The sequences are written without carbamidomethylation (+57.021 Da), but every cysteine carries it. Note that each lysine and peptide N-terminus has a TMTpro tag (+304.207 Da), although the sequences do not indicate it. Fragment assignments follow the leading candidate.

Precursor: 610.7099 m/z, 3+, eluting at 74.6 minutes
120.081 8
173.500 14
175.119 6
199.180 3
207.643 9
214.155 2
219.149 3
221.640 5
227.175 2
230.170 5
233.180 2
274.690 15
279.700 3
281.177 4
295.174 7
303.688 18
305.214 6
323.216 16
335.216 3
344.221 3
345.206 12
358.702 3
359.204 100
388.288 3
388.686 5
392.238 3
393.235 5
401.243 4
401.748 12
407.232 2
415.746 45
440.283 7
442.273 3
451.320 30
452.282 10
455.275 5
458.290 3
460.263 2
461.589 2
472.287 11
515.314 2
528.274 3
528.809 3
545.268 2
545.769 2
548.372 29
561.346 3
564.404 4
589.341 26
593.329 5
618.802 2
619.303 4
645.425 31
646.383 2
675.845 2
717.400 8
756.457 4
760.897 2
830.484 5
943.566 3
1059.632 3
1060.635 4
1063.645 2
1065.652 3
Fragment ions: 359.204 b3^2+; 415.746 b4^2+; 645.425 y3; 451.320 y1; 548.372 y2; 589.341 b2; 323.216 y3^2+; 274.690 y2^2+; 472.287 b5^2+; 452.282 b1; 717.400 b3; 120.081 immonium F; 295.174 b2^2+; 305.214 cleaved tag; 830.484 b4; 756.457 y4-H2O; 199.180 int. LL-CO; 943.566 b5; 561.346 a2; 407.232 b4-NH3^2+; 227.175 int. LL
Putative peptide: FHQLLLEPPK
Conf.: 99%
PTMs: only the fixed ones
Chemical formula: C75[13C]14H142N16[15N]4O20
Precursor mass error: +1.0 ppm
Intensity explained: 66%
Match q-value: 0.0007
Organism: Rattus norvegicus
Residues the ladder does not order: L6-E7

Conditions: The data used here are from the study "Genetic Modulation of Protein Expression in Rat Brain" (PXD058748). The analysed material came from Rattus norvegicus. The sample: material: whole brain. Protease for the digest: trypsin. The instrument in this experiment was Orbitrap Fusion; ions were fragmented by HCD.